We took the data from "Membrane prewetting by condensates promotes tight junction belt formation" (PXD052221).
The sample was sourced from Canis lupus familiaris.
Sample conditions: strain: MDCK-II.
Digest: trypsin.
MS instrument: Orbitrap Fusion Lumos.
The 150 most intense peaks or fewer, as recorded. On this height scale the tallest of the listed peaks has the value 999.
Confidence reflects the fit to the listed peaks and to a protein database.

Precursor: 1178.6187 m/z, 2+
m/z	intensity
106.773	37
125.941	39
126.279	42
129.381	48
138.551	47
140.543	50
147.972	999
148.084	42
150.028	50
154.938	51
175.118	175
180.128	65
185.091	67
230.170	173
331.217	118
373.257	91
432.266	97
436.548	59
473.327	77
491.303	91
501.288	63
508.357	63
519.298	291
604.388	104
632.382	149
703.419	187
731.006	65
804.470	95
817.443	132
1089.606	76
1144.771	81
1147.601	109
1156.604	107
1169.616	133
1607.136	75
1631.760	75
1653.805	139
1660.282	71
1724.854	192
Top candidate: (+229.16)-TTSIATTTTTTTESVEEVVR
Certainty: 90%
Other candidates: -
Monoisotopic mass: 2355.2220 Da
Precursor error: +0.4 ppm
Matched intensity: 50%
Bond coverage: 9 of 19
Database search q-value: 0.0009
Precursor neutral mass: 2355.223 Da
Order not fixed by the main ion series: T7-E13, S14-E17
Labelled peaks: 175.118 y1, 230.170 intact tag, 331.217 b1, 373.257 y3, 432.266 b2, 491.303 a3, 501.288 b3-H2O, 519.298 b3, 604.388 a4, 632.382 b4, 703.419 b5, 804.470 b6, 817.443 y7, 1089.606 b9-H2O, 1169.616 precursor-H2O++, 1653.805 y15, 1724.854 y16